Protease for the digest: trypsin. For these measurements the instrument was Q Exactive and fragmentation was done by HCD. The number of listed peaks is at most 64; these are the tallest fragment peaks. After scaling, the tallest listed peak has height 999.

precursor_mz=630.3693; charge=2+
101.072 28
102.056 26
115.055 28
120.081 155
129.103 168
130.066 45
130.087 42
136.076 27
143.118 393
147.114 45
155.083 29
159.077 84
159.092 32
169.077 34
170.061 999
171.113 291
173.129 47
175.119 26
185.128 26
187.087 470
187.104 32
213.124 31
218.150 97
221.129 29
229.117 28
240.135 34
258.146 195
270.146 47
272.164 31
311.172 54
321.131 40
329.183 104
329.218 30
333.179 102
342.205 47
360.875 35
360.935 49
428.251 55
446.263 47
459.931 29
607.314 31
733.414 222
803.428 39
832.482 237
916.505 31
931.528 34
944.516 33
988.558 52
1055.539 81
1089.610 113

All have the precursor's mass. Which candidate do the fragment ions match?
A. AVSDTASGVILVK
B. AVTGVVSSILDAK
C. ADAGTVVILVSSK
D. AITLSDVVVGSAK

The answer is B, AVTGVVSSILDAK.

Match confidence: high
Fragment annotation: 129.103 y1-H2O, 130.087 y1-NH3, 143.118 a2, 147.114 y1, 171.113 b2, 218.150 y2, 240.135 int. VTG-H2O, 258.146 int. VTG, 272.164 b3, 311.172 b4-H2O, 329.183 b4, 333.179 y3, 342.205 int. ILD, 428.251 b5, 446.263 y4, 733.414 y7, 832.482 y8, 988.558 y10, 1089.610 y11